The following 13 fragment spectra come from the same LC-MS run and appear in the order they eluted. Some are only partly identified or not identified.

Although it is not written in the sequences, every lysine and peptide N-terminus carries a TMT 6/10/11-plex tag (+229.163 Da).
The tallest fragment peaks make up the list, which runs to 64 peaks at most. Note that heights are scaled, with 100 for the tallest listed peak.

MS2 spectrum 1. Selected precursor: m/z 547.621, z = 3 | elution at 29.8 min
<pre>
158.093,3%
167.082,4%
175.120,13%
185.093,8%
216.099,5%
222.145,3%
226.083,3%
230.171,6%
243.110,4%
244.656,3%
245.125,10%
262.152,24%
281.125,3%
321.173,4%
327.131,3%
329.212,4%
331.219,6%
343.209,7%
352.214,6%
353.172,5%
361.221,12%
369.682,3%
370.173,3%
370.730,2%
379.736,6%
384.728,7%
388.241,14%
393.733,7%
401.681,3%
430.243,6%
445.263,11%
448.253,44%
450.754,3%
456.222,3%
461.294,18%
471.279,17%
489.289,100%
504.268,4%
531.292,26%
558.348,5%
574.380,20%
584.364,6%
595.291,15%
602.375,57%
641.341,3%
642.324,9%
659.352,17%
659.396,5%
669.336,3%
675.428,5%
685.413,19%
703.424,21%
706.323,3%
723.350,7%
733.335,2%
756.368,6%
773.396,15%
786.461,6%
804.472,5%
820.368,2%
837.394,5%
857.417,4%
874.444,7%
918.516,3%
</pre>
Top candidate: TGTLTTNQM[+15.9949]SVSR (prob. 0.99)
Assigned peaks:
m/z 158.09: y1-NH3
m/z 175.12: y1
m/z 216.10: internal-TN
m/z 230.17: tag ion
m/z 243.11: internal-NQ
m/z 245.13: y2-NH3
m/z 262.15: y2
m/z 331.22: b1
m/z 343.21: y3-H2O
m/z 353.17: y6-H2O^2
m/z 361.22: y3
m/z 388.24: b2
m/z 430.24: y4-H2O
m/z 448.25: y4
m/z 461.29: a3
m/z 471.28: b3-H2O
m/z 489.29: b3
m/z 531.29: y5-CH4SO
m/z 574.38: a4
m/z 584.36: b4-H2O
m/z 595.29: y5
m/z 602.38: b4
m/z 659.35: y6-CH4SO
m/z 675.43: a5
m/z 685.41: b5-H2O
m/z 703.42: b5
m/z 706.32: y6-NH3
m/z 723.35: y6
m/z 773.40: y7-CH4SO
m/z 786.46: b6-H2O
m/z 804.47: b6
m/z 820.37: y7-NH3
m/z 837.39: y7
m/z 874.44: y8-CH4SO
m/z 918.52: b7

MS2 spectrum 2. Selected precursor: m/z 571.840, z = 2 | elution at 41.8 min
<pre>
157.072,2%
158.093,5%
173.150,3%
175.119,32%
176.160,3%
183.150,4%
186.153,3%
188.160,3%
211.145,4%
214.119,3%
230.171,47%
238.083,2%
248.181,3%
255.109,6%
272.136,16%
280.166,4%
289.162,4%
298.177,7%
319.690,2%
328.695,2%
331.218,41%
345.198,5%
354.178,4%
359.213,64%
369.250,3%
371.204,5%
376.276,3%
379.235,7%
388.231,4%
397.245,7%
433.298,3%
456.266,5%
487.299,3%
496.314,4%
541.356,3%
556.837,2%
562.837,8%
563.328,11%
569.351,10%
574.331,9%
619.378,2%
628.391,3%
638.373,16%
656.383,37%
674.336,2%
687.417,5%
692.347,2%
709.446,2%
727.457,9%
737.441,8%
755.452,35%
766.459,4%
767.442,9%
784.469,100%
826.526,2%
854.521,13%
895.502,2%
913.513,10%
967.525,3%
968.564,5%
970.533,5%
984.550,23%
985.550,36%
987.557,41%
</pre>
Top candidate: EPLSVVNR (prob. 0.99)
Assigned peaks:
m/z 158.09: y1-NH3
m/z 175.12: y1
m/z 183.15: internal-PL-CO
m/z 211.15: internal-PL
m/z 214.12: internal-VN
m/z 230.17: tag ion
m/z 272.14: y2-NH3
m/z 280.17: internal-PLS-H2O
m/z 289.16: y2
m/z 298.18: internal-PLS
m/z 331.22: a1
m/z 359.21: b1
m/z 371.20: y3-NH3
m/z 388.23: y3
m/z 397.25: internal-PLSV
m/z 456.27: b2
m/z 487.30: y4
m/z 496.31: internal-PLSVV
m/z 541.36: a3
m/z 562.84: prec-H2O^2
m/z 563.33: prec-NH3^2
m/z 569.35: b3
m/z 574.33: y5
m/z 628.39: a4
m/z 638.37: b4-H2O
m/z 656.38: b4
m/z 687.42: y6
m/z 727.46: a5
m/z 737.44: b5-H2O
m/z 755.45: b5
m/z 766.46: y7-H2O
m/z 767.44: y7-NH3
m/z 784.47: y7
m/z 826.53: a6
m/z 854.52: b6
m/z 968.56: b7

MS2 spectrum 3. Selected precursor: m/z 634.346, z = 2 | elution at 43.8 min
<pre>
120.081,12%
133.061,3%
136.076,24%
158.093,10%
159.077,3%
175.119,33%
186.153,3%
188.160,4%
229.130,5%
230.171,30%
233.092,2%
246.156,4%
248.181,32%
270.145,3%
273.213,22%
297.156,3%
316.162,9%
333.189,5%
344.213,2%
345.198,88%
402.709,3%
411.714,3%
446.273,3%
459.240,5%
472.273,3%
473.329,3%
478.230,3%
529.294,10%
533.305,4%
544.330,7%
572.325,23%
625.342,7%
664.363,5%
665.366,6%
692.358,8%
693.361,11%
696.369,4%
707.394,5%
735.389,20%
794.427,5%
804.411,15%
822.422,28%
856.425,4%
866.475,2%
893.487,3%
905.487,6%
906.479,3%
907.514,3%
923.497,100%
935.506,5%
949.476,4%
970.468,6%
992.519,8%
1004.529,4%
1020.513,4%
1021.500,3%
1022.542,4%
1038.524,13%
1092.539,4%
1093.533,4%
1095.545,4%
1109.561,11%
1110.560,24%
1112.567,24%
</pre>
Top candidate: DGGLYSISAR (prob. 0.99)
Assigned peaks:
m/z 136.08: immonium Y
m/z 158.09: y1-NH3
m/z 159.08: internal-SA
m/z 175.12: y1
m/z 229.13: y2-NH3
m/z 230.17: tag ion
m/z 246.16: y2
m/z 316.16: y3-NH3
m/z 333.19: y3
m/z 345.20: b1
m/z 446.27: y4
m/z 459.24: b3
m/z 533.31: y5
m/z 544.33: a4
m/z 572.33: b4
m/z 625.34: prec-H2O^2
m/z 696.37: y6
m/z 707.39: a5
m/z 735.39: b5
m/z 794.43: a6
m/z 804.41: b6-H2O
m/z 822.42: b6
m/z 866.48: y8
m/z 905.49: y9-H2O
m/z 906.48: y9-NH3
m/z 907.51: a7
m/z 923.50: y9
m/z 935.51: b7
m/z 1004.53: b8-H2O
m/z 1022.54: b8

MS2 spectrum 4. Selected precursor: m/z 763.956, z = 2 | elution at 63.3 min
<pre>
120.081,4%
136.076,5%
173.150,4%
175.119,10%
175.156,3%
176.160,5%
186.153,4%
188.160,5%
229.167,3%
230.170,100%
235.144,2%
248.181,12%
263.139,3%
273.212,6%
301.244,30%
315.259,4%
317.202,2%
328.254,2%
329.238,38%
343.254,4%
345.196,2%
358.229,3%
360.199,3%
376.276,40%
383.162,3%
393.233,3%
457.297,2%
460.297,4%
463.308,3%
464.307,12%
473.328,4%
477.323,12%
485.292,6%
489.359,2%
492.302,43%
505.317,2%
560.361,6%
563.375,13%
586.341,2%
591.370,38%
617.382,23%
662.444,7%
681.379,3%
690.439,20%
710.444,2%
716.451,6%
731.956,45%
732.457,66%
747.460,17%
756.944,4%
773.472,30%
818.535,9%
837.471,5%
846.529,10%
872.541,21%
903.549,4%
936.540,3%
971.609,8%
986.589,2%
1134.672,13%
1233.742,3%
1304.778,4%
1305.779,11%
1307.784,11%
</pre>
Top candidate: VYVVGVGM[+15.9949]TK (prob. 0.99)
Assigned peaks:
m/z 136.08: immonium Y
m/z 230.17: tag ion
m/z 301.24: a1
m/z 329.24: b1
m/z 376.28: y1
m/z 460.30: y2-NH3
m/z 464.31: a2
m/z 477.32: y2
m/z 492.30: b2
m/z 560.36: y3-CH4SO
m/z 563.38: a3
m/z 591.37: b3
m/z 617.38: y4-CH4SO
m/z 662.44: a4
m/z 681.38: y4
m/z 690.44: b4
m/z 716.45: y5-CH4SO
m/z 731.96: prec-CH4SO^2
m/z 732.46: prec-CH4SO^2 13C
m/z 747.46: b5
m/z 773.47: y6-CH4SO
m/z 818.54: a6
m/z 837.47: y6
m/z 846.53: b6
m/z 872.54: y7-CH4SO
m/z 903.55: b7
m/z 936.54: y7
m/z 971.61: y8-CH4SO
m/z 986.59: b8-CH4SO
m/z 1134.67: y9-CH4SO

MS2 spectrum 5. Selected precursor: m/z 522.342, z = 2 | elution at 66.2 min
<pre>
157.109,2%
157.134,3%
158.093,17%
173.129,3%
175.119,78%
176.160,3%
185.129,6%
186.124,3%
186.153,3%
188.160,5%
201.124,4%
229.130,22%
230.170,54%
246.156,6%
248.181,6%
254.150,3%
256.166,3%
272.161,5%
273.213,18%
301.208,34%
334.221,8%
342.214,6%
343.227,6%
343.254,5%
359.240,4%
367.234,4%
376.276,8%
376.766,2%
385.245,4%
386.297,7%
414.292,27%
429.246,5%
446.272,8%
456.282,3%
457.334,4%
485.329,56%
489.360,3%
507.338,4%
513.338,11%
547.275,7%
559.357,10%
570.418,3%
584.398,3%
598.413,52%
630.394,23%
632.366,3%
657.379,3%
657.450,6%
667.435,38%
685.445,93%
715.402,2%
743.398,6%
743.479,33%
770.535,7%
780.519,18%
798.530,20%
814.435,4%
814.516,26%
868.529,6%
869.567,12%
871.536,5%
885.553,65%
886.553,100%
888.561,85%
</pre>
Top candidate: ALALSLAR (prob. 0.99)
Assigned peaks:
m/z 157.11: y1-H2O
m/z 157.13: internal-LA-CO
m/z 158.09: y1-NH3
m/z 173.13: internal-LS-CO
m/z 175.12: y1
m/z 185.13: internal-LA
m/z 201.12: internal-LS
m/z 229.13: y2-NH3
m/z 230.17: tag ion
m/z 246.16: y2
m/z 254.15: internal-ALS-H2O
m/z 272.16: internal-ALS
m/z 273.21: a1
m/z 301.21: b1
m/z 342.21: y3-NH3
m/z 359.24: y3
m/z 385.25: internal-LALS
m/z 386.30: a2
m/z 414.29: b2
m/z 429.25: y4-NH3
m/z 446.27: y4
m/z 457.33: a3
m/z 485.33: b3
m/z 513.34: prec-H2O^2
m/z 559.36: y5
m/z 570.42: a4
m/z 598.41: b4
m/z 630.39: y6
m/z 657.45: a5
m/z 667.44: b5-H2O
m/z 685.45: b5
m/z 743.48: y7
m/z 770.54: a6
m/z 780.52: b6-H2O
m/z 798.53: b6
m/z 869.57: b7

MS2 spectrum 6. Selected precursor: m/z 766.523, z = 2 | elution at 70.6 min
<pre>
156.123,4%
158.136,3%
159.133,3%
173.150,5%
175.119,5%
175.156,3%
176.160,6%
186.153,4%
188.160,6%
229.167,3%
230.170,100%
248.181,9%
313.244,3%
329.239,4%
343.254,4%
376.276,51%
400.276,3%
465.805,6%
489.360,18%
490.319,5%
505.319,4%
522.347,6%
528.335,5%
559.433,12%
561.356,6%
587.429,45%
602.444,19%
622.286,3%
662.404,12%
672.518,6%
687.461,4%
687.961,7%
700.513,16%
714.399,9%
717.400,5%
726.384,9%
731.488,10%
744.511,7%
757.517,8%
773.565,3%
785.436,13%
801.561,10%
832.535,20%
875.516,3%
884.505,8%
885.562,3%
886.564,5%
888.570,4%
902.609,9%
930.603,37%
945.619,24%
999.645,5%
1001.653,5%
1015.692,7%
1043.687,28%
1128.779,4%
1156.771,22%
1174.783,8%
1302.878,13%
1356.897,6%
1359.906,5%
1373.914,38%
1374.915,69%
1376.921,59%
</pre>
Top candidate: KLTELLK (prob. 0.70)
Assigned peaks:
m/z 230.17: tag ion
m/z 376.28: y1
m/z 465.81: b4^2
m/z 489.36: y2
m/z 522.35: b5^2
m/z 559.43: a1
m/z 587.43: b1
m/z 602.44: y3
m/z 672.52: a2
m/z 700.51: b2
m/z 731.49: y4
m/z 757.52: prec-H2O^2
m/z 773.57: a3
m/z 801.56: b3
m/z 832.54: y5
m/z 902.61: a4
m/z 930.60: b4
m/z 945.62: y6
m/z 1015.69: a5
m/z 1043.69: b5
m/z 1128.78: a6
m/z 1156.77: b6

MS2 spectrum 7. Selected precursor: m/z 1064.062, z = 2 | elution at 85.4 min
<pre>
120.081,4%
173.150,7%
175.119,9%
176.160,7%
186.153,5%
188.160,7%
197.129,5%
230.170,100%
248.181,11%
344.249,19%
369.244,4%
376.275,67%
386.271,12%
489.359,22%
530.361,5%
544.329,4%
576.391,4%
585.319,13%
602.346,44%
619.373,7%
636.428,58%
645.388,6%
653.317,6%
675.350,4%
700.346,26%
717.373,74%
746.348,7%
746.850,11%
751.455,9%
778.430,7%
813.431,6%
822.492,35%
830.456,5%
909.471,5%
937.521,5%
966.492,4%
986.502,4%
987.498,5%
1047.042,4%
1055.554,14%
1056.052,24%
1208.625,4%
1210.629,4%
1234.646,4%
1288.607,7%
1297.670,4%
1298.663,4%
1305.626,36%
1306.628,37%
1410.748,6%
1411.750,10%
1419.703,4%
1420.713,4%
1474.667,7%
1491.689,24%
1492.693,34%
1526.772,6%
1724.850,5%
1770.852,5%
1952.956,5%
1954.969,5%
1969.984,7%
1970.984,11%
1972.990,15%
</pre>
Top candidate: RTDDISSWDADFLK (prob. 0.99)
Assigned peaks:
m/z 120.08: immonium F
m/z 230.17: tag ion
m/z 376.28: y1
m/z 386.27: b1
m/z 489.36: y2
m/z 585.32: b3-NH3
m/z 602.35: b3
m/z 636.43: y3
m/z 653.32: b9^2
m/z 700.35: b4-NH3
m/z 717.37: b4
m/z 746.35: b11^2
m/z 746.85: b11^2 13C
m/z 751.46: y4
m/z 813.43: b5-NH3
m/z 822.49: y5
m/z 830.46: b5
m/z 937.52: y6
m/z 986.50: b7-H2O
m/z 987.50: b7-NH3
m/z 1055.55: prec-NH3^2
m/z 1056.05: prec-NH3^2 13C
m/z 1210.63: y8
m/z 1288.61: b9-NH3
m/z 1297.67: y9
m/z 1298.66: y9 13C
m/z 1305.63: b9
m/z 1306.63: b9 13C
m/z 1410.75: y10
m/z 1411.75: y10 13C
m/z 1474.67: b11-NH3
m/z 1491.69: b11
m/z 1492.69: b11 13C

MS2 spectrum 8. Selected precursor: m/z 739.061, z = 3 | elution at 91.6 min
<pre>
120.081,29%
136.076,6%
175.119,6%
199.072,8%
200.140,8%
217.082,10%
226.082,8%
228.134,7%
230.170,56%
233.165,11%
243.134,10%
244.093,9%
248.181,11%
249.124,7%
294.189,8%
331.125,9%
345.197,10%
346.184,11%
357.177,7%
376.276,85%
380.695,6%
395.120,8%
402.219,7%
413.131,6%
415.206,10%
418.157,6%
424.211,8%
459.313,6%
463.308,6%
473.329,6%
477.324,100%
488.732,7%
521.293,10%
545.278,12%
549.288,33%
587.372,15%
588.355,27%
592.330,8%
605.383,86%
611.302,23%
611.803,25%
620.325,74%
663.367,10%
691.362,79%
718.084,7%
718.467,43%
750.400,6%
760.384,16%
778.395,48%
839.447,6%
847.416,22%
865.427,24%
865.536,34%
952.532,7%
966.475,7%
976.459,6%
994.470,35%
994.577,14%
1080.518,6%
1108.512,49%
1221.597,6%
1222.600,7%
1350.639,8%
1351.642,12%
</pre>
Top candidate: DGFAASSENLEFLQTK (prob. 0.99)
Assigned peaks:
m/z 120.08: immonium F
m/z 199.07: internal-SE-H2O
m/z 200.14: internal-NL-CO
m/z 217.08: internal-SE
m/z 226.08: internal-EN-H2O
m/z 228.13: internal-NL
m/z 230.17: tag ion
m/z 243.13: internal-LE
m/z 244.09: internal-EN
m/z 294.19: y3-H2O^2
m/z 331.13: internal-SEN
m/z 345.20: b1
m/z 357.18: internal-ENL
m/z 376.28: y1
m/z 402.22: b2
m/z 418.16: internal-SSEN
m/z 459.31: y2-H2O
m/z 477.32: y2
m/z 521.29: a3
m/z 549.29: b3
m/z 587.37: y3-H2O
m/z 588.36: y3-NH3
m/z 592.33: a4
m/z 605.38: y3
m/z 620.33: b4
m/z 663.37: a5
m/z 691.36: b5
m/z 718.47: y4
m/z 750.40: a6
m/z 760.38: b6-H2O
m/z 778.40: b6
m/z 847.42: b7-H2O
m/z 865.43: b7
m/z 865.54: y5
m/z 966.48: a8
m/z 976.46: b8-H2O
m/z 994.47: b8
m/z 994.58: y6
m/z 1080.52: a9
m/z 1108.51: b9
m/z 1221.60: b10
m/z 1222.60: b10 13C
m/z 1350.64: b11
m/z 1351.64: b11 13C

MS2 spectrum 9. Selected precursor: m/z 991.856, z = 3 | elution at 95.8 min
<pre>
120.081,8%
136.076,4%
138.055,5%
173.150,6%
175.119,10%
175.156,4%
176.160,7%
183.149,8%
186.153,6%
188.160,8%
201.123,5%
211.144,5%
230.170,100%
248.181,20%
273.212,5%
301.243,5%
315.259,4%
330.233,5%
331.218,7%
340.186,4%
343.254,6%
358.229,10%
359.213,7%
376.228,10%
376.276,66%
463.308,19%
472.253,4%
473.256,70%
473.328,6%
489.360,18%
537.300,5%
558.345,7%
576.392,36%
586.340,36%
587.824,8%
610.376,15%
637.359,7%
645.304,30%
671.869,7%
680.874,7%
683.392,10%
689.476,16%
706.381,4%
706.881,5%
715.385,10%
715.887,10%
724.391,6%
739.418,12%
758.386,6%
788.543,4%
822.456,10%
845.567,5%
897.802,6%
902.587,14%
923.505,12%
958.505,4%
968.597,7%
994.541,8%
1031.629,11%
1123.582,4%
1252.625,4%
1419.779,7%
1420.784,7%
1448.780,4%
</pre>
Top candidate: SRPGFVAETVSSPIEEATM[+15.9949]EFSK (prob. 0.90)
Assigned peaks:
m/z 120.08: immonium F
m/z 230.17: tag ion
m/z 340.19: internal-PIE
m/z 376.28: y1
m/z 463.31: y2
m/z 472.25: internal-PGFVA
m/z 537.30: b8^2
m/z 587.82: b9^2
m/z 610.38: y3
m/z 637.36: b10^2
m/z 671.87: b11-H2O^2
m/z 680.87: b11^2
m/z 715.39: b12-H2O^2
m/z 715.89: b12-H2O^2 13C
m/z 724.39: b12^2
m/z 739.42: y4
m/z 822.46: y5-CH4SO
m/z 923.51: y6-CH4SO
m/z 958.51: b16^2
m/z 994.54: y7-CH4SO
m/z 1123.58: y8-CH4SO
m/z 1252.63: y9-CH4SO

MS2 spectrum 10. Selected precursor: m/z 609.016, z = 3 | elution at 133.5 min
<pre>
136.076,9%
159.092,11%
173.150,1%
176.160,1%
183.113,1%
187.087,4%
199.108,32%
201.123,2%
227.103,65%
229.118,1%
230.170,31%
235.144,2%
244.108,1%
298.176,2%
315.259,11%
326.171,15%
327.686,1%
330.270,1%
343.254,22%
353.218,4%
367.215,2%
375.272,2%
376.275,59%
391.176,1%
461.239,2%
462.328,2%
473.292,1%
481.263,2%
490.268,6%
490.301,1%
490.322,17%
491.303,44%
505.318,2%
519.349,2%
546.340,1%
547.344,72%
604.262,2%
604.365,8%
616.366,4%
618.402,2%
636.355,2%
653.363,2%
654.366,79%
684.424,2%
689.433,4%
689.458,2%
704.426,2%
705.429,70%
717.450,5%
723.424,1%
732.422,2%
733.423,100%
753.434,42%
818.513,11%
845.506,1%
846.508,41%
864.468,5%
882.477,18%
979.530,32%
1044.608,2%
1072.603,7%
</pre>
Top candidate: IFGWIPEVYDK (prob. 0.99)
Assigned peaks:
m/z 136.08: immonium Y
m/z 159.09: immonium W
m/z 199.11: internal-PE-CO
m/z 201.12: internal-EV-CO
m/z 227.10: internal-PE
m/z 229.12: internal-EV
m/z 230.17: tag ion
m/z 244.11: internal-GW
m/z 315.26: a1
m/z 326.17: internal-PEV
m/z 327.69: y3^2
m/z 343.25: b1
m/z 376.28: y1
m/z 391.18: internal-FGW
m/z 462.33: a2
m/z 473.29: y2-H2O
m/z 481.26: y6-H2O^2
m/z 490.27: y6^2
m/z 490.32: b2
m/z 491.30: y2
m/z 519.35: a3
m/z 547.34: b3
m/z 604.26: internal-PEVYD
m/z 636.36: y3-H2O
m/z 654.37: y3
m/z 705.43: a4
m/z 733.42: b4
m/z 753.43: y4
m/z 818.51: a5
m/z 846.51: b5
m/z 864.47: y5-H2O
m/z 882.48: y5
m/z 979.53: y6
m/z 1044.61: a7
m/z 1072.60: b7

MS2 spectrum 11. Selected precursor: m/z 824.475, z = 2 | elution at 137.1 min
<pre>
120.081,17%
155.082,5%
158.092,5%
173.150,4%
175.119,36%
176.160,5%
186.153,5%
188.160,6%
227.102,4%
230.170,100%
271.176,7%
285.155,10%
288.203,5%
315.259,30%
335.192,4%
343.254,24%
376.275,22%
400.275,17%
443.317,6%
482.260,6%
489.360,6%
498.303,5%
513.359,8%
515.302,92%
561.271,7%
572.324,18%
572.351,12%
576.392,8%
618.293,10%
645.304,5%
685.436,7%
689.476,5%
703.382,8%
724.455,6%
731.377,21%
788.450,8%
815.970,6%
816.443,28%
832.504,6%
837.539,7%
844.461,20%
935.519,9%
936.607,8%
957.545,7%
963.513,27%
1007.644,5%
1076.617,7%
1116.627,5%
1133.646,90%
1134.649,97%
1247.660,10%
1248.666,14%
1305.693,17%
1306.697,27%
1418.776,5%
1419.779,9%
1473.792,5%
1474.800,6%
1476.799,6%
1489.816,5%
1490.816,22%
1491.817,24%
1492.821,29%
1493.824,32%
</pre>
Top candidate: IGDGPFFIGNLLR (prob. 0.99)
Assigned peaks:
m/z 120.08: immonium F
m/z 155.08: internal-GP
m/z 158.09: y1-NH3
m/z 175.12: y1
m/z 230.17: tag ion
m/z 271.18: y2-NH3
m/z 285.16: internal-IGN
m/z 288.20: y2
m/z 315.26: a1
m/z 343.25: b1
m/z 400.28: b2
m/z 498.30: y4-NH3
m/z 515.30: b3
m/z 572.32: b4
m/z 572.35: y5
m/z 685.44: y6
m/z 788.45: a6
m/z 816.44: b6
m/z 832.50: y7
m/z 935.52: a7
m/z 963.51: b7
m/z 1116.63: y10-NH3
m/z 1133.65: y10
m/z 1134.65: y10 13C
m/z 1247.66: b10
m/z 1248.67: y11
m/z 1305.69: y12
m/z 1306.70: y12 13C

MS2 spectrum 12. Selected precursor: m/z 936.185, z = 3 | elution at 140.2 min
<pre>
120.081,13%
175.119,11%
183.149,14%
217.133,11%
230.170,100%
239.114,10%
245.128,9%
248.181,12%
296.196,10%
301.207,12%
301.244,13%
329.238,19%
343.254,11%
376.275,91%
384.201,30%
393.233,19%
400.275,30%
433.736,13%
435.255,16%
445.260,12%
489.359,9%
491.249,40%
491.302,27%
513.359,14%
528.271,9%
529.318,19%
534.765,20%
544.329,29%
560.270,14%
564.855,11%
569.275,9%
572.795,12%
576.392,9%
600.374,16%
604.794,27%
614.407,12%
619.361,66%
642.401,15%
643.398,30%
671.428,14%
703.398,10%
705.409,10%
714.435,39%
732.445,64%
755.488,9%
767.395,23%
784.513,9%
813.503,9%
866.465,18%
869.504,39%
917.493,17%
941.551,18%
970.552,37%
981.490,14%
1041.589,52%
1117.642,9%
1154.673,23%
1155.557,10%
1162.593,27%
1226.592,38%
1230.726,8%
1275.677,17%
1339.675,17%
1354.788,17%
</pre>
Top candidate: YVQM[+15.9949]VDSSAIISLIATHLQDK (prob. 0.99)
Assigned peaks:
m/z 230.17: tag ion
m/z 239.11: internal-TH
m/z 376.28: y1
m/z 393.23: b1
m/z 435.26: y5^2
m/z 491.30: y2
m/z 619.36: y3
m/z 703.40: b4-CH4SO
m/z 714.44: y4-H2O
m/z 732.45: y4
m/z 767.40: b4
m/z 866.47: b5
m/z 869.50: y5
m/z 917.49: b6-CH4SO
m/z 970.55: y6
m/z 981.49: b6
m/z 1041.59: y7
m/z 1154.67: y8
m/z 1155.56: b8
m/z 1162.59: b9-CH4SO
m/z 1226.59: b9
m/z 1275.68: b10-CH4SO
m/z 1339.68: b10
m/z 1354.79: y10
Looks chimeric with: AVEILADIIQNSK/2 at m/z 936.56, with b2 400.28, b3 529.32, b4 642.40, y4 705.41, b5 755.49, b7 941.55, y8 1117.64, y9 1230.73

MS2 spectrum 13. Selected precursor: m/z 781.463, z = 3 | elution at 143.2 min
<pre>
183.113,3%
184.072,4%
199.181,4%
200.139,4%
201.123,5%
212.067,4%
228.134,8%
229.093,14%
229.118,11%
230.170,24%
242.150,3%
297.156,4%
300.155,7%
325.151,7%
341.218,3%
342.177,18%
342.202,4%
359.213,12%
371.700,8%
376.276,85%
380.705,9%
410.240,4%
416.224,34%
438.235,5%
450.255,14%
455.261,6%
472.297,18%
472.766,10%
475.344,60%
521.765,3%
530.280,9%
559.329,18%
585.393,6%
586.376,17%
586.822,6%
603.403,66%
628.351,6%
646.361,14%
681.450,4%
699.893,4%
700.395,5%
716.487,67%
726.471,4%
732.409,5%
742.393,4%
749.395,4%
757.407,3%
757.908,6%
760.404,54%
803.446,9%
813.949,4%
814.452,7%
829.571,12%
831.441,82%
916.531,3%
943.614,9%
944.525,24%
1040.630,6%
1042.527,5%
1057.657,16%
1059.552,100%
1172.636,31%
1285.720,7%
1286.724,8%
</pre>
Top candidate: EISSNAIDLINNLLQVK (prob. 0.99)
Assigned peaks:
m/z 183.11: internal-IS-H2O
m/z 200.14: internal-IN-CO
m/z 201.12: internal-IS
m/z 228.13: internal-IN
m/z 229.09: internal-NN
m/z 229.12: internal-ID
m/z 230.17: tag ion
m/z 242.15: internal-LQ
m/z 300.16: internal-AID
m/z 341.22: internal-LIN
m/z 342.18: internal-INN
m/z 342.20: internal-IDL
m/z 359.21: b1
m/z 376.28: y1
m/z 455.26: internal-LINN
m/z 472.30: b2
m/z 475.34: y2
m/z 559.33: b3
m/z 585.39: y3-H2O
m/z 586.38: y3-NH3
m/z 603.40: y3
m/z 628.35: b4-H2O
m/z 646.36: b4
m/z 716.49: y4
m/z 732.41: a5
m/z 742.39: b5-H2O
m/z 760.40: b5
m/z 803.45: a6
m/z 829.57: y5
m/z 831.44: b6
m/z 916.53: a7
m/z 943.61: y6
m/z 944.53: b7
m/z 1040.63: y7-NH3
m/z 1042.53: b8-NH3
m/z 1057.66: y7
m/z 1059.55: b8
m/z 1172.64: b9
m/z 1285.72: b10
m/z 1286.72: b10 13C

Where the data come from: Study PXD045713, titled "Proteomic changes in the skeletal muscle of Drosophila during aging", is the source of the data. Sampled organism(s): Drosophila melanogaster. Conditions of this sample: run type: fraction series; strain: w1118; material: thorax (skeletal muscle), male; mixed conditions: age 1 week and 8 weeks; fraction: 15. Protease for the digest: trypsin. Measured on Orbitrap Fusion (HCD).